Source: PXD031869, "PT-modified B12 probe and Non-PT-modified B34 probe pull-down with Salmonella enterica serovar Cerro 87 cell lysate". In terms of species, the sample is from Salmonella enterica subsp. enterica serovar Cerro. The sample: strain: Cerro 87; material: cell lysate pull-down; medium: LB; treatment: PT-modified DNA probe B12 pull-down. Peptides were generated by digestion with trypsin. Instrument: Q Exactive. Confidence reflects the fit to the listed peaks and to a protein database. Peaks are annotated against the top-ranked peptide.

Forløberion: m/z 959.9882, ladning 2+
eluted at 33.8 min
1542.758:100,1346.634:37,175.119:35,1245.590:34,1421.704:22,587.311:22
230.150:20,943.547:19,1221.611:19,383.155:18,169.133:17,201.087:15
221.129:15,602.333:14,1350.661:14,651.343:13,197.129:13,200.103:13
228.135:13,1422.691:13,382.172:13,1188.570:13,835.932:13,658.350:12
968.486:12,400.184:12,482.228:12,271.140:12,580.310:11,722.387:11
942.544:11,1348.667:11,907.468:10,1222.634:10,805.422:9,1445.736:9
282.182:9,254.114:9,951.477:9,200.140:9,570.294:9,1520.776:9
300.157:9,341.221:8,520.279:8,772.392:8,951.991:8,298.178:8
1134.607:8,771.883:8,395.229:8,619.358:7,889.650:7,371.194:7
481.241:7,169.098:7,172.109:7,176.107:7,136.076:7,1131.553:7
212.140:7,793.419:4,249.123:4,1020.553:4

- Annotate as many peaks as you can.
    175.119 y1 +R
  587.311 y5
  658.350 y6 +A
  805.422 y7 +F
  968.486 y8 +Y
  1131.553 y9 +Y
  1188.570 y10 +G
  1245.590 y11 +G
  1346.634 y12 +T
  1542.758 y14 +PV
  771.883 y14++
  835.932 y15++ +K
  249.123 b2 +FT
  570.294 y5-NH3
  221.129 a2
  169.098 AP internal
  169.133 PV-CO internal
  197.129 PV internal
  212.140 TK-H2O internal
  230.150 TK internal
  298.178 PVT internal
  136.076 Imm-Y
  772.392 y14++ iso1

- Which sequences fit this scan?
  FTKPVTGGYYFAPSLDR (prob. 99%)

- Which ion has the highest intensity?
  m/z 1542.758 is y14: the last 14 residues (PVTGGYYFAPSLDR), charge 1+.

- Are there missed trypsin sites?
  There are none.